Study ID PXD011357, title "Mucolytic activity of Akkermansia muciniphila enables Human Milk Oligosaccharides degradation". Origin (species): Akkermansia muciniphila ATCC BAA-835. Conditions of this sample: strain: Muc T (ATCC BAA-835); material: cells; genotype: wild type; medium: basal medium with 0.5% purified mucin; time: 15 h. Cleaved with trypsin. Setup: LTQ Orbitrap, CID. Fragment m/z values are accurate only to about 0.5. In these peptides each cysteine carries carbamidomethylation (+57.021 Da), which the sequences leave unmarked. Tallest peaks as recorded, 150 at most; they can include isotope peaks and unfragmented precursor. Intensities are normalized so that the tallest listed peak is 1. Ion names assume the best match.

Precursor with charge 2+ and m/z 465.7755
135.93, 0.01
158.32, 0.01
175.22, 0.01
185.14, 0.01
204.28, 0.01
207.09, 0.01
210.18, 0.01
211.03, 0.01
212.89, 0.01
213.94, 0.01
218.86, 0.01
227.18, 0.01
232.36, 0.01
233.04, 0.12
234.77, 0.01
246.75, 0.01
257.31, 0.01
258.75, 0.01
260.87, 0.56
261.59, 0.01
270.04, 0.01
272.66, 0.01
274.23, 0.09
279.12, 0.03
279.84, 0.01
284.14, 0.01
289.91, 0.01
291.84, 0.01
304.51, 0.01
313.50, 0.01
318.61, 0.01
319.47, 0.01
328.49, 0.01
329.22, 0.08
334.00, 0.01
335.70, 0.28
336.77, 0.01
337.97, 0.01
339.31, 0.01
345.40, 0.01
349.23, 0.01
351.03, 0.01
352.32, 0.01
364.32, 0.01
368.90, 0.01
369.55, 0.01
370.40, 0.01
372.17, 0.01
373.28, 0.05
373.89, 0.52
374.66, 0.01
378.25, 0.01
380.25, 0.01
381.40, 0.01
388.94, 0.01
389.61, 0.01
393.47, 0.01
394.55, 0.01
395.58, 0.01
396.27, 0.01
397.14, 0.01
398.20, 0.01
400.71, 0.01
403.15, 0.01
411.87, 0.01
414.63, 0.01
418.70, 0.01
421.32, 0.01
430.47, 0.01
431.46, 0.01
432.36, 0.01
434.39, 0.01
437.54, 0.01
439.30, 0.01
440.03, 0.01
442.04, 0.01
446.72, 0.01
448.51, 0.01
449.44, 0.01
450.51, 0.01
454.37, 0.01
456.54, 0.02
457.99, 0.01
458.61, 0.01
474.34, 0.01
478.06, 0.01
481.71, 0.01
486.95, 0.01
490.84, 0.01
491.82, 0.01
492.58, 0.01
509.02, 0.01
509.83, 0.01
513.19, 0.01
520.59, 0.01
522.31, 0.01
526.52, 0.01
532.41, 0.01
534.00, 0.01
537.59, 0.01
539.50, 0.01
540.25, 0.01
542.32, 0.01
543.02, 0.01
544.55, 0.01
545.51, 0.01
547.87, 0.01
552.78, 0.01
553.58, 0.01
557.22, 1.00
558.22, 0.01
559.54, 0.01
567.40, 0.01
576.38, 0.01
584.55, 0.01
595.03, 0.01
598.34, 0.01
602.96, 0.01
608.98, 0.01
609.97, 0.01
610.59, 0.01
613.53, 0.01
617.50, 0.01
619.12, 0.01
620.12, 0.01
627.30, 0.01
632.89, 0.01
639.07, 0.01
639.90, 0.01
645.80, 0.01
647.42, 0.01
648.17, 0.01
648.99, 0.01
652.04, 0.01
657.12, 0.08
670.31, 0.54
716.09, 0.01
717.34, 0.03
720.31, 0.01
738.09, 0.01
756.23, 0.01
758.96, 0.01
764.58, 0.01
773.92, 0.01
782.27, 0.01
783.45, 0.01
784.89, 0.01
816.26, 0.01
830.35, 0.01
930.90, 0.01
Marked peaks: 274.23 -> y2; 557.22 -> y5; 279.12 -> y5++; 670.31 -> y6; 335.70 -> y6++; 260.87 -> b2; 373.89 -> b3; 657.12 -> b6; 233.04 -> a2; 456.54 -> precursor-H2O++; 558.22 -> y5 13C
Call: FLLPADVR 0.90
Mods: none; Elemental formula: C44H71N11O11; Monoisotopic mass: 929.5335 Da; Intensity explained: 83%; Backbone bonds with an ion: 3 of 7; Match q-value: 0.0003; Source protein: Phosphoglycerate kinase (pgk, B2UKW8)